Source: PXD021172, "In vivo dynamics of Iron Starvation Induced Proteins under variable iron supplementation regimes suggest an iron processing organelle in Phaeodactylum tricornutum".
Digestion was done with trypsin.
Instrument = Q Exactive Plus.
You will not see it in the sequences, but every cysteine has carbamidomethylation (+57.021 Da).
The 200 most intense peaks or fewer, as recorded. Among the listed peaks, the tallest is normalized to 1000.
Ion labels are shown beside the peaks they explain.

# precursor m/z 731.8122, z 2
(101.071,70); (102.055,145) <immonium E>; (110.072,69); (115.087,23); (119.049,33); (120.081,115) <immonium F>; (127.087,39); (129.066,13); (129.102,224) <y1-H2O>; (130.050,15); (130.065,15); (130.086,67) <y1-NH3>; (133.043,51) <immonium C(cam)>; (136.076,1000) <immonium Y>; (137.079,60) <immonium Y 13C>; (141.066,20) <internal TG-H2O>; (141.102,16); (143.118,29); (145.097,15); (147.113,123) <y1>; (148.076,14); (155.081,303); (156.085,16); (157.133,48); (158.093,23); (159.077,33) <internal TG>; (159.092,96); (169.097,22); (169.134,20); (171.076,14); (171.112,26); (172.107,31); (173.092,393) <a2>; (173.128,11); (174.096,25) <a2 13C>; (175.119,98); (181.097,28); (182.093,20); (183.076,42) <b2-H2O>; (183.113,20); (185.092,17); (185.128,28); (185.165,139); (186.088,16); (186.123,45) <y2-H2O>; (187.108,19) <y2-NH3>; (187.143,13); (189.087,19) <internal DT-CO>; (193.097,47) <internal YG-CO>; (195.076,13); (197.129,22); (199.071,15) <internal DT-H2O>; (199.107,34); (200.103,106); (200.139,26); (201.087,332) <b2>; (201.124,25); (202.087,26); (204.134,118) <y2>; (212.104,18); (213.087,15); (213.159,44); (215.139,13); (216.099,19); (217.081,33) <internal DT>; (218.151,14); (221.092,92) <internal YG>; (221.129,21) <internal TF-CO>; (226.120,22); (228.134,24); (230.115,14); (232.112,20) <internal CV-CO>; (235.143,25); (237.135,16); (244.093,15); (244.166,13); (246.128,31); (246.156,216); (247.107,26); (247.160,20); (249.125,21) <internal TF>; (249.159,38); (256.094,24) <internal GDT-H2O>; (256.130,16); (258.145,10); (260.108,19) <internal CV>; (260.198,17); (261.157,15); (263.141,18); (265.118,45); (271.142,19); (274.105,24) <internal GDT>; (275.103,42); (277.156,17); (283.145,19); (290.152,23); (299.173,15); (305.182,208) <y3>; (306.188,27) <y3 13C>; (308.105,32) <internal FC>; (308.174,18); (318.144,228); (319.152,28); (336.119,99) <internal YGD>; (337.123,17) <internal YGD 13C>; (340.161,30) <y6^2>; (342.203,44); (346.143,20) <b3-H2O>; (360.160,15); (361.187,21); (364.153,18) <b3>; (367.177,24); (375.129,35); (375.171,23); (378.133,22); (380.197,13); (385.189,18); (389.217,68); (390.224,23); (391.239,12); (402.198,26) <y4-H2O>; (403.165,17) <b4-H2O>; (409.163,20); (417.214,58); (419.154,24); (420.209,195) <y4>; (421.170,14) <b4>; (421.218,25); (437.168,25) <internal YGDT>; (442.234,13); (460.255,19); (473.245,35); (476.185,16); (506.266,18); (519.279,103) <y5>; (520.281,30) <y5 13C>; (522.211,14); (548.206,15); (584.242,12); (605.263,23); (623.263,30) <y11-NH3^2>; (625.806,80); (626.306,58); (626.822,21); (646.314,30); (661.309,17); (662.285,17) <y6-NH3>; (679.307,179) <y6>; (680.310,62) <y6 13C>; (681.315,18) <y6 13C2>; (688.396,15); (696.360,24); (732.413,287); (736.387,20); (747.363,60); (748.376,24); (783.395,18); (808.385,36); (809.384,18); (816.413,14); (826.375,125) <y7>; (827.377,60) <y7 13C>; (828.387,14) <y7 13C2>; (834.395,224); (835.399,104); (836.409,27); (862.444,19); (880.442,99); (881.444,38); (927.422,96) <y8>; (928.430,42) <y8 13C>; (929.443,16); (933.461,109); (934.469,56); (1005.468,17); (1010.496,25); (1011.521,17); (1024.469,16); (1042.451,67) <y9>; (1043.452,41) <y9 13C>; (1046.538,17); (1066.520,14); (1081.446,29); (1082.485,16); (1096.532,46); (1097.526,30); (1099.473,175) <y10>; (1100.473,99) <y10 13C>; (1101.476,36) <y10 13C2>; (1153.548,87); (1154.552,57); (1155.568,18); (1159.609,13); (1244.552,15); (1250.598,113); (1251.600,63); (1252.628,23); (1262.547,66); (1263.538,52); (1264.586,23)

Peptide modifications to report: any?
No modification to report.

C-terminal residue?
That is lysine (K).

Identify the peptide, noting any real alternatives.
1. AEYGDTFCVDTGK (confidence 99%)

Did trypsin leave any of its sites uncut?
Missed cleavages: none.

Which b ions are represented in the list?
b2, b3 and b4.